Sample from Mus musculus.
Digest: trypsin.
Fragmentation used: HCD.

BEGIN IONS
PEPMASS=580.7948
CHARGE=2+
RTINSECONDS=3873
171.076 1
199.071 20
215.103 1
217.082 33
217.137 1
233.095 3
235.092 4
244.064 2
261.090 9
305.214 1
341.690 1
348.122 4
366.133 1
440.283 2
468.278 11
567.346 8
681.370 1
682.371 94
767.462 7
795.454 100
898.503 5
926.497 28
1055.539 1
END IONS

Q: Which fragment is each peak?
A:
mz,ion
235.092,y2
366.133,y3
468.278,b1
567.346,b2
682.371,b3
795.454,b4
926.497,b5
1055.539,b6
217.082,y2-H2O
348.122,y3-H2O
440.283,a1
767.462,a4
898.503,a5
215.103,internal VD
233.095,internal ME-CO
261.090,internal ME
305.214,whole tag

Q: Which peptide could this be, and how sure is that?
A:
- [+304.2071]-YVDLMES: 0.99

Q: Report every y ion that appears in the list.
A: y2 and y3.

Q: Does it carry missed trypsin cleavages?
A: The peptide contains none.

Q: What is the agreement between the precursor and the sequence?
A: With a calculated m/z of 580.7951, the error comes to -0.4 ppm.